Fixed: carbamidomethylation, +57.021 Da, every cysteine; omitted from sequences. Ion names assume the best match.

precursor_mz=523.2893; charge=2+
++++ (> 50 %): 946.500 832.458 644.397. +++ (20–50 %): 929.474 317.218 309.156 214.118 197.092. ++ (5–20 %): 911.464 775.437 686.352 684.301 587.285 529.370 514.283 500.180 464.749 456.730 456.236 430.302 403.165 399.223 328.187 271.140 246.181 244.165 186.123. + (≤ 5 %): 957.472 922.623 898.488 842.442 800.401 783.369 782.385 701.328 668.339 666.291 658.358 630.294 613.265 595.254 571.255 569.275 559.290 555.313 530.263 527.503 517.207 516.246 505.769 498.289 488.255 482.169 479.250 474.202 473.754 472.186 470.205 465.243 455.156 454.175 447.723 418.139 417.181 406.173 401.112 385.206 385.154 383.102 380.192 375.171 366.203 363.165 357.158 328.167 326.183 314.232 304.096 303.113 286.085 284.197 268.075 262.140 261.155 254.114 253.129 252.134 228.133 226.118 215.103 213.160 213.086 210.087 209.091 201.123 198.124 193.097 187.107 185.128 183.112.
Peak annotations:
246.181	y2 +VK
317.218	y3 +A
430.302	y4 +L
529.370	y5 +V
644.397	y6 +D
775.437	y7 +M
832.458	y8 +G
946.500	y9 +N
473.754	y9++
214.118	b2 +VN
271.140	b3 +G
517.207	b5 +MD
800.401	b8 +VLA
929.474	y9-NH3
464.749	y9-H2O++
465.243	y9-NH3++
197.092	b2-NH3
253.129	b3-H2O
254.114	b3-NH3
385.154	b4-NH3
500.180	b5-NH3
782.385	b8-H2O
783.369	b8-NH3
186.123	a2
514.283	p-H2O++
185.128	internal LA
187.107	internal DV-CO
213.160	internal VL
215.103	internal DV
284.197	internal VLA
303.113	internal NGM
304.096	internal GMD
328.187	internal DVL
399.223	internal DVLA
403.165	internal GMDV
418.139	internal NGMD
Suggested sequence: VNGMDVLAVK, probability 99%
Modifications: none | Molecular formula: C45H80N12O14S | Calculated mass: 1044.5638 Da | Mass error: +0.3 ppm | Matched intensity: 71% | Cleavages seen: 8 of 9 | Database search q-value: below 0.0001 | Taxon: Chaetomium thermophilum | Order not fixed by the main ion series: V9-K10

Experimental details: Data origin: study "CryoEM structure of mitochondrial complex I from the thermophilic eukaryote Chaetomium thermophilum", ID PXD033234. Organism(s): Thermochaetoides thermophila. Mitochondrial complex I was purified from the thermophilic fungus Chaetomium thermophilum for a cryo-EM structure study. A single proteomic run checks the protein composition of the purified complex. Sample conditions: material: purified mitochondrial complex I. Protein digestion was performed with trypsin. For these measurements the instrument was Orbitrap Fusion Lumos and fragmentation was done by HCD.